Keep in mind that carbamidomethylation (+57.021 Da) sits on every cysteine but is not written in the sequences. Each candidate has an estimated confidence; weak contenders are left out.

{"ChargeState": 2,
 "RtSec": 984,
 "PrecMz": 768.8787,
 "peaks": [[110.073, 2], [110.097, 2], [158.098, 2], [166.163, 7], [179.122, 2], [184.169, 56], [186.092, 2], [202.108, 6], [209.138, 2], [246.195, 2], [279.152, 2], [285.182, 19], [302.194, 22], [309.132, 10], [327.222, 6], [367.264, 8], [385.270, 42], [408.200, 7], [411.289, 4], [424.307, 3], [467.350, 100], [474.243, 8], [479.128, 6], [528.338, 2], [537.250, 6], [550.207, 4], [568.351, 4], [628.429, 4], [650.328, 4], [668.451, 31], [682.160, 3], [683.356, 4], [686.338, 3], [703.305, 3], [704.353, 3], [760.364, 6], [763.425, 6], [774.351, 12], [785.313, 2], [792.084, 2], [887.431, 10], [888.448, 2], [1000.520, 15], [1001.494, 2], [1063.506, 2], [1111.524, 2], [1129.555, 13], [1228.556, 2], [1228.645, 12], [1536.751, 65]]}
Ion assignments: 110.07 = imm(H); 309.13 = b3; 408.20 = b4; 474.24 = y4; 537.25 = b5; 650.33 = b6; 683.36 = y12^2+; 703.31 = y6; 760.36 = precursor-NH3^2+; 763.43 = b7; 774.35 = y7; 887.43 = y8; 1000.52 = y9; 1063.51 = b10; 1129.56 = y10; 1228.65 = y11; 1536.75 = precursor
Assignment: NGHVEIIANDQGNR (99%)
Intensity explained: 34%; Cleavages seen: 8 of 13; Measured neutral mass: 1535.743 Da; Residues the ladder does not order: N1-G2, N9-D10, Q11-R14

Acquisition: Recorded for this sample: organism: Hordeum vulgare; strain: Golden Promise; material: embryo; extract: phosphopeptide enrichment (HAMMOC, titania). Digested with trypsin. The instrument in this experiment was TripleTOF 5600.